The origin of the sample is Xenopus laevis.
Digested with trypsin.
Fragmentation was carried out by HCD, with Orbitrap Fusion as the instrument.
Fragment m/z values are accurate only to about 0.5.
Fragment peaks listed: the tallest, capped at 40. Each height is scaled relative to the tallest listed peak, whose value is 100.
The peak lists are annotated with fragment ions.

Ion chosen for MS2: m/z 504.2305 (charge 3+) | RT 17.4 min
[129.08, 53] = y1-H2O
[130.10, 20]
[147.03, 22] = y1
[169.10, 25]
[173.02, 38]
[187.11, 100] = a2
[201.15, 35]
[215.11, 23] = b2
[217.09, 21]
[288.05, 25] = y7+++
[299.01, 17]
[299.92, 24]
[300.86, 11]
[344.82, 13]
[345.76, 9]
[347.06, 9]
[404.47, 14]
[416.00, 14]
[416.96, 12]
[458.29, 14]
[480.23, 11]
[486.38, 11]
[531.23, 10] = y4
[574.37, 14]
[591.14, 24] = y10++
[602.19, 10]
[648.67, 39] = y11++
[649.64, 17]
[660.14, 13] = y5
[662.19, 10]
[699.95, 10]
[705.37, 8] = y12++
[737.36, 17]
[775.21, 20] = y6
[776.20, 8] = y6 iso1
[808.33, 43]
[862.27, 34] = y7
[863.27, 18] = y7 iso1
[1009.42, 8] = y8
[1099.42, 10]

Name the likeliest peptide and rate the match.
TLDGDFSDENRNK (confidence 0.99)

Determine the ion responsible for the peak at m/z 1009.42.
m/z 1009.42 corresponds to y8, i.e. the last 8 residues (FSDENRNK), charge 1+.

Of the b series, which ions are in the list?
b2.

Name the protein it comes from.
Talin-2 isoform X1 (LOC108712994, A0A8J1MTH5), residues 1610 to 1622 (shared; other genes: 3).

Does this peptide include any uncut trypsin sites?
1, namely after R11.